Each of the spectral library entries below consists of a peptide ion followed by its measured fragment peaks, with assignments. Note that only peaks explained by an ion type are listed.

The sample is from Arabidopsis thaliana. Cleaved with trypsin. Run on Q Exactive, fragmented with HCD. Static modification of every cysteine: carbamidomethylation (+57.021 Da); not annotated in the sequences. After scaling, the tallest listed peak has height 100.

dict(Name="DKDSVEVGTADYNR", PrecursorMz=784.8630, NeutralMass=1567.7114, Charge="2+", peak_mz=np.array([175.119,226.118,244.129,341.145,359.156,428.177,431.177,446.188,452.225,517.261,527.245,545.257,567.252,638.287,656.287,674.299,727.351,739.337,745.374,755.358,773.367,775.858,796.358,830.386,895.426,1006.458,1024.469,1117.499,1123.537,1210.569,1325.596]), RelativeIntensity=np.array([7,22,20,10,31,4,4,10,26,10,10,18,7,12,7,15,15,13,5,5,25,22,100,4,56,7,86,9,22,34,46]), assignment=["y1","b2-H2O","b2","b3-H2O","b3","b4-H2O","int(DSVE)","b4","y3","a5","b5-H2O","b5","y4","y5","b6-H2O","b6","y13 2+","y6","a7","b7-H2O","b7","p-H2O 2+","y7","b8","y8","y9-H2O","y9","b11","y10","y11","y12"])
Chance of being right: 0.99